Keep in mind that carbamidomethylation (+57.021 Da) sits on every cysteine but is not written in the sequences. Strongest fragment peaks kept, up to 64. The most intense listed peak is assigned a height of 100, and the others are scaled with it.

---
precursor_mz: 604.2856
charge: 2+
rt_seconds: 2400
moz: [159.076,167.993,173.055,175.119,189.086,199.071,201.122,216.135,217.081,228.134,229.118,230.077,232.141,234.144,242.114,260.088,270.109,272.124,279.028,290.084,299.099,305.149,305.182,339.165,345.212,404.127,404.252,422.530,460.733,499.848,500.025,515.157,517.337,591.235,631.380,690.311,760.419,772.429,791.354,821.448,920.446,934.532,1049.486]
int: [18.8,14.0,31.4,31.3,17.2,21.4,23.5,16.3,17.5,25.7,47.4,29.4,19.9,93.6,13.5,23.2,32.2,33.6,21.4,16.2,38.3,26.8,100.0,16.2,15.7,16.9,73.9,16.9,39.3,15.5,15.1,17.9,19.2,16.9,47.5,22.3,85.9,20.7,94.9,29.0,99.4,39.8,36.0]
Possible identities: {"ASECENIVASK": 0.99}
Calculated monoisotopic mass: 1206.5551 Da
Error: +1.3 ppm
Intensity explained: 51%
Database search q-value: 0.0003
Neutral mass: 1206.557 Da
Matched peaks:
| m/z | ion |
|---|---|
| 234.144 | y2 |
| 305.182 | y3 |
| 404.252 | y4 |
| 517.337 | y5 |
| 631.380 | y6 |
| 760.419 | y7 |
| 920.446 | y8 |
| 460.733 | y8(2+) |
| 1049.486 | y9 |
| 159.076 | b2 |
| 216.135 | y2-18 |
| 270.109 | b3-18 |
| 189.086 | int. SE-28 |
| 199.071 | int. SE-18 |
| 217.081 | int. SE |
| 228.134 | int. NI |

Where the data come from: Organism: Aquifex aeolicus. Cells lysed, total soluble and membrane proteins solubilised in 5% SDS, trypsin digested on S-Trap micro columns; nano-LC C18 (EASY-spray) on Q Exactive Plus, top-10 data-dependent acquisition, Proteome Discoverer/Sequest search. The digesting enzyme was trypsin. Fragmentation technique: HCD.